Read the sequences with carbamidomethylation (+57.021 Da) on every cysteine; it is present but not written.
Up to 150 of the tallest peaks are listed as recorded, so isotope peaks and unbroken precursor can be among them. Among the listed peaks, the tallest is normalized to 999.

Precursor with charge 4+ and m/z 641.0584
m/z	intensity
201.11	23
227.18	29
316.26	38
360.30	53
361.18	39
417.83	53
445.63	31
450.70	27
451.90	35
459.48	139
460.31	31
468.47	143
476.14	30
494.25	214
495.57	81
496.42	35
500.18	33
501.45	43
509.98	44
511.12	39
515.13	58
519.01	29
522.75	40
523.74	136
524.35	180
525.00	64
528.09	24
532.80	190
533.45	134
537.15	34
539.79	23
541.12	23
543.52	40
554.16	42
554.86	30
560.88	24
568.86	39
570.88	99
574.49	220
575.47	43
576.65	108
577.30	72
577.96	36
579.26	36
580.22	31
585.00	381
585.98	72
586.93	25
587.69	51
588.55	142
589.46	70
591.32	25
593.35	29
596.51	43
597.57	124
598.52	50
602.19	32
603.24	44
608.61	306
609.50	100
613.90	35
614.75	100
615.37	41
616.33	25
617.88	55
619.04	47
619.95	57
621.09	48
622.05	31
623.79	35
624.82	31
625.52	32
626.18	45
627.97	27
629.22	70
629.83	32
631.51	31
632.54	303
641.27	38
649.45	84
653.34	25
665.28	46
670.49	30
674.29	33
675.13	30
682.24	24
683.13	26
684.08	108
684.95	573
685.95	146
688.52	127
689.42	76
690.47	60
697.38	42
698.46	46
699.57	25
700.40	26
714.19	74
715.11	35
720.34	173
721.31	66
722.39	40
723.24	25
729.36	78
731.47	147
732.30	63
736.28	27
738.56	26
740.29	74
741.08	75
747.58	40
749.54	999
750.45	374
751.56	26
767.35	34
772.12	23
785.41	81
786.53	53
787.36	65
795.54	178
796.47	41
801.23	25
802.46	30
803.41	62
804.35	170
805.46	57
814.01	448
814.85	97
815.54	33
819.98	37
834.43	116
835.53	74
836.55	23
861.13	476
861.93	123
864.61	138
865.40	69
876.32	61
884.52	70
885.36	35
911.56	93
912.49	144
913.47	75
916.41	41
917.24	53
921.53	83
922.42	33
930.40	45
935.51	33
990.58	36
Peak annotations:
| m/z | ion |
|---|---|
| 785.41 | y(7) |
| 884.52 | y(8) +V |
| 585.00 | y(10)²⁺ +FH |
| 649.45 | y(11)²⁺ +E |
| 684.95 | y(12)²⁺ +A |
| 749.54 | y(13)²⁺ +E |
| 814.01 | y(14)²⁺ +E |
| 864.61 | y(15)²⁺ +T |
| 921.53 | y(16)²⁺ +N |
| 614.75 | y(16)³⁺ |
| 494.25 | b(4) |
| 591.32 | b(5) +P |
| 720.34 | b(6) +E |
| 834.43 | b(7) +N |
| 935.51 | b(8) +T |
| 468.47 | b(8)²⁺ |
| 532.80 | b(9)²⁺ +E |
| 597.57 | b(10)²⁺ +E |
| 632.54 | b(11)²⁺ +A |
| 912.49 | y(16)-H2O²⁺ |
| 688.52 | b(12)-H2O²⁺ |
| 721.31 | b(6)+i |
| 786.53 | y(7)+i |
| 835.53 | b(7)+i |
| 885.36 | y(8)+i |
Peptide: K(+6.02)PFDPENTEEAEFHVDESTTVK(+6.02) (very high, 99%)
Molecular formula: C99[13C]12H165N27O42 | Calculated mass: 2560.2008 Da | Mass error: +1.4 ppm | Bond coverage: 11 of 21 | Measured neutral mass: 2560.204 Da

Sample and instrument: The sample under study is from Mus musculus. The sample: treatment: pulsed SILAC heavy lysine diet. Digest: trypsin. Fragmentation used: CID. Fragments were measured at unit resolution, so match them within 0.5 m/z.